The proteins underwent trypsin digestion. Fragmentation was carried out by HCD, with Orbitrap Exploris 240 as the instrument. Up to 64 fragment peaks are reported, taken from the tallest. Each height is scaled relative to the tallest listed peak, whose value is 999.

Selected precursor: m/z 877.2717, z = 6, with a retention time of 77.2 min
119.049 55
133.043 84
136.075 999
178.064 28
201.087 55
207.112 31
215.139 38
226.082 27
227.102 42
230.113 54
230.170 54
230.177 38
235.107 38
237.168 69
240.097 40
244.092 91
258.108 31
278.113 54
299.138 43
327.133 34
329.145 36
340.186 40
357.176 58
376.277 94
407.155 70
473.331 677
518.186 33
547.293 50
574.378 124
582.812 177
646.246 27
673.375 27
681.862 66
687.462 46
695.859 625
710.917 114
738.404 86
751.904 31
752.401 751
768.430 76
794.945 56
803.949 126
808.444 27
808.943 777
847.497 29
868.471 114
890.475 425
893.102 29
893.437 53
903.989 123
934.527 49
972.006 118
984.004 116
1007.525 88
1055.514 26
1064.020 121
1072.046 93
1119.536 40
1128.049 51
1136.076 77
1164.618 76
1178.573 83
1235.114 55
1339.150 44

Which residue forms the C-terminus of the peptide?
That is lysine (K).

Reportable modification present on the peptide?
Yes, namely a TMT 6/10/11-plex tag on the N-terminus, carbamidomethylation on C24, carbamidomethylation on C25, a TMT 6/10/11-plex tag on K30, carbamidomethylation on C33 and a TMT 6/10/11-plex tag on K37.

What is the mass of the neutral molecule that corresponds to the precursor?
With 1.00728 as the proton mass, (m/z − 1.00728) × 6 = 5257.587 Da.

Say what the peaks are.
376.277: y1, 473.331: y2, 237.168: y2++, 574.378: y3, 687.462: y4, 847.497: y5, 934.527: y6, 710.917: y8++, 768.430: y9++, 803.949: y10++, 868.471: y11++, 903.989: y12++, 984.004: y13++, 1064.020: y14++, 1128.049: y15++, 1178.573: y16++, 1235.114: y17++, 547.293: b6++, 1164.618: b7, 582.812: b7++, 695.859: b9++, 752.401: b10++, 808.943: b11++, 890.475: b12++, 972.006: b13++, 1007.525: b14++, 1072.046: b15++, 1136.076: b16++, 1339.150: b19++, 893.102: b19+++, 794.945: y10-H2O++, 1055.514: y14-NH3++, 1119.536: y15-NH3++, 201.087: int AE, 207.112: int YA-CO, 215.139: int LT, 226.082: int NE-H2O, 227.102: int PE, 230.113: int TQ, 235.107: int YA, 240.097: int EQ-H2O, 244.092: int NE, 258.108: int EQ, 278.113: int YN, 299.138: int YY-CO, 327.133: int YY, 329.145: int AEQ, 340.186: int PEL, 357.176: int NEI, 407.155: int YNE, 673.375: int EADK[+229.1629], 133.043: imm. C(cam), 136.075: imm. Y, 230.170: tag ion, 893.437: b19+++ 13C

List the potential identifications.
* [+229.1629]-RHPYFYAPELLYYAEQYNEILTQC[+57.0215]C[+57.0215]AEADK[+229.1629]ESC[+57.0215]LTPK[+229.1629] - high